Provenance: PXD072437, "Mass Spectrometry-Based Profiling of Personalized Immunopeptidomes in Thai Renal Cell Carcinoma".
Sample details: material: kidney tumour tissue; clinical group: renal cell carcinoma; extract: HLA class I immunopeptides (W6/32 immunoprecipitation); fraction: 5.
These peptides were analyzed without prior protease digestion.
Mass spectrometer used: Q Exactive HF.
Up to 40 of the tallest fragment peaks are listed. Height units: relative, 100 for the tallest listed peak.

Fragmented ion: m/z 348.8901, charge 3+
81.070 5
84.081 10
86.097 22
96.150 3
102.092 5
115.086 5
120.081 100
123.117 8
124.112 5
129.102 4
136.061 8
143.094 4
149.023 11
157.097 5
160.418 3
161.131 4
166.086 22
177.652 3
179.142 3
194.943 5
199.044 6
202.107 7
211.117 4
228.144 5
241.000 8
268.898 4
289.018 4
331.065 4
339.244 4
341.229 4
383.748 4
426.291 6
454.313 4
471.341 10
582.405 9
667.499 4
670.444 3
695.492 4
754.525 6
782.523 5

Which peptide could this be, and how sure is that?
ARILKLPSF
Estimated probability: 99%
Other contenders: none in contention

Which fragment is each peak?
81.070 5 unassigned
84.081 10 immonium K-NH3
86.097 22 immonium L/I
96.150 3 unassigned
102.092 5 unassigned
115.086 5 unassigned
120.081 100 immonium F
123.117 8 unassigned
124.112 5 unassigned
129.102 4 unassigned
136.061 8 unassigned
143.094 4 unassigned
149.023 11 unassigned
157.097 5 unassigned
160.418 3 unassigned
161.131 4 unassigned
166.086 22 y1
177.652 3 unassigned
179.142 3 unassigned
194.943 5 unassigned
199.044 6 unassigned
202.107 7 unassigned
211.117 4 b2-NH3
228.144 5 b2
241.000 8 unassigned
268.898 4 unassigned
289.018 4 unassigned
331.065 4 unassigned
339.244 4 b6-H2O++
341.229 4 b3
383.748 4 unassigned
426.291 6 unassigned
454.313 4 b4
471.341 10 unassigned
582.405 9 b5
667.499 4 a6
670.444 3 unassigned
695.492 4 b6
754.525 6 unassigned
782.523 5 unassigned

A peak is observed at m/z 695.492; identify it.
At m/z 695.492: b6, corresponding to the first 6 residues (ARILKL), charge 1+.

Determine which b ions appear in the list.
b2, b3, b4, b5 and b6.